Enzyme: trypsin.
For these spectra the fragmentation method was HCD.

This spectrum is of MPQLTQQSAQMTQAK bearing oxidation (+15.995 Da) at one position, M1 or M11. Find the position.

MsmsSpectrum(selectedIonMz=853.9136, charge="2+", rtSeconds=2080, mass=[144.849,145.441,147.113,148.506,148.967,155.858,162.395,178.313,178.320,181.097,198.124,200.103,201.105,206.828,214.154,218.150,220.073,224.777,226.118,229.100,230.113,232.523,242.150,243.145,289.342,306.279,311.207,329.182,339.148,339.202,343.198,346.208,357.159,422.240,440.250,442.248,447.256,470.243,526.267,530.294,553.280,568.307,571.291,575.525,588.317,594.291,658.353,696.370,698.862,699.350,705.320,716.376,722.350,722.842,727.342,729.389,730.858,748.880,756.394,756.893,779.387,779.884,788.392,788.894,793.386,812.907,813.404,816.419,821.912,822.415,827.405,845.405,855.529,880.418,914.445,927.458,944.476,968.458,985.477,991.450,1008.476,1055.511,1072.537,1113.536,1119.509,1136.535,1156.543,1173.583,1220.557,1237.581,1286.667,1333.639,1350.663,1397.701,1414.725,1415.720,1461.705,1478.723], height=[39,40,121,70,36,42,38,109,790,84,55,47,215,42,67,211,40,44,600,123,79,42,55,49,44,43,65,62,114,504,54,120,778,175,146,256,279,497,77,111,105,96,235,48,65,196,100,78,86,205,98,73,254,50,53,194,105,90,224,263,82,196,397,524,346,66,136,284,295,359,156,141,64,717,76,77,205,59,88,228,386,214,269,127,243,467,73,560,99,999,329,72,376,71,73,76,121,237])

Result: site M11, MPQLTQQSAQM(+15.99)TQAK. A fit to b3+ at 357.159, y8+ at 880.418 and y11+ at 1237.581 is obtained with M11 and not with M1.

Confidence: 99%
Fragment matches: y1+ (147.113) | internal-PQ-CO (198.124) | internal-AQ (200.103) | a2+ (201.105) | internal-QL-CO (214.154) | y2+ (218.150) | internal-PQ (226.118) | b2+ (229.100) | internal-TQ (230.113) | internal-QL (242.150) | y3-NH3+ (329.182) | b3-H2O+ (339.148) | internal-PQL (339.202) | internal-QLT (343.198) | y3+ (346.208) | b3+ (357.159) | internal-PQLT (440.250) | a4+ (442.248) | y4+ (447.256) | b4+ (470.243) | y5-CH4SO+ (530.294) | b5-H2O+ (553.280) | internal-PQLTQ (568.307) | b5+ (571.291) | y5+ (594.291) | y6-CH4SO+ (658.353) | internal-PQLTQQ (696.370) | b6+ (699.350) | y6-NH3+ (705.320) | y6+ (722.350) | y7-CH4SO+ (729.389) | y13-H2O++ (730.858) | y14-CH4SO++ (756.394) | y14-CH4SO++ iso1 (756.893) | y14-H2O++ (779.387) | y14-NH3++ (779.884) | y14++ (788.392) | y14++ iso1 (788.894) | y7+ (793.386) | y8-CH4SO+ (816.419) | p-CH4SO++ (821.912) | p-CH4SO++ iso1 (822.415) | b7+ (827.405) | p-NH3++ (845.405) | y8+ (880.418) | b8+ (914.445) | y9-CH4SO+ (944.476) | b9-NH3+ (968.458) | b9+ (985.477) | y9-NH3+ (991.450) | y9+ (1008.476) | y10-CH4SO+ (1072.537) | b10+ (1113.536) | y10-NH3+ (1119.509) | y10+ (1136.535) | y11-CH4SO+ (1173.583) | y11-NH3+ (1220.557) | y11+ (1237.581) | y12-CH4SO+ (1286.667) | y12-NH3+ (1333.639) | y12+ (1350.663) | y13-CH4SO+ (1414.725) | y13-CH4SO+ iso1 (1415.720) | y13-NH3+ (1461.705) | y13+ (1478.723)